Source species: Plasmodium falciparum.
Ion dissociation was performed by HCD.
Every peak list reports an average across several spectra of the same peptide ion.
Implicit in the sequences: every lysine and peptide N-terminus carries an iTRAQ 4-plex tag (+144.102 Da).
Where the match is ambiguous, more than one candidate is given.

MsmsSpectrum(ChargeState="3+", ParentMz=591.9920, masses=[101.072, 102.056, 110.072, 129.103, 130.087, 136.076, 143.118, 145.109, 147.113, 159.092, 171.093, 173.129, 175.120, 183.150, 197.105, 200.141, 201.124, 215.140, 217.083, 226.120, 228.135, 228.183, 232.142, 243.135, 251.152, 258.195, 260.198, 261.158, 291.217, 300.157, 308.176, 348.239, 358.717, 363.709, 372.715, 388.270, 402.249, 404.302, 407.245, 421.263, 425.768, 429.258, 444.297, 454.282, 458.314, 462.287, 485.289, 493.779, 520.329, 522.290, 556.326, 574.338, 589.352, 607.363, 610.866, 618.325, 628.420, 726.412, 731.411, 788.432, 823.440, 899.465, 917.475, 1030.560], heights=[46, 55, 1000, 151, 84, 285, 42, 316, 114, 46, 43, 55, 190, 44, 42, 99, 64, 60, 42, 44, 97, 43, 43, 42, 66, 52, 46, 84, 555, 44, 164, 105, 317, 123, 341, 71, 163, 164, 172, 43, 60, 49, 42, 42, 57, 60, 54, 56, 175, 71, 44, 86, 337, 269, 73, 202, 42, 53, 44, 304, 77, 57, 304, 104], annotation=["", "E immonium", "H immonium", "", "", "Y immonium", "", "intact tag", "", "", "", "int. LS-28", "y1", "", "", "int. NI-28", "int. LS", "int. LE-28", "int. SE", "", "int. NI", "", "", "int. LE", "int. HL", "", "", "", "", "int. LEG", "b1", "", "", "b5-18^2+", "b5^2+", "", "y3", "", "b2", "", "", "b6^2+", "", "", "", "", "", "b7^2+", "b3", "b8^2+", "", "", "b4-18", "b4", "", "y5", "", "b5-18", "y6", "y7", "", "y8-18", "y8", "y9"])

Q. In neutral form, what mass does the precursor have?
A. With 1.00728 as the proton mass, (m/z − 1.00728) × 3 = 1772.954 Da.

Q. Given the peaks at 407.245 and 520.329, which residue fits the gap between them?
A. The match is leucine or isoleucine (L/I): gap 113.084, residue mass 113.084.

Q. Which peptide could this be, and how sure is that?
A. YVLSHLEGISENIR (0.99)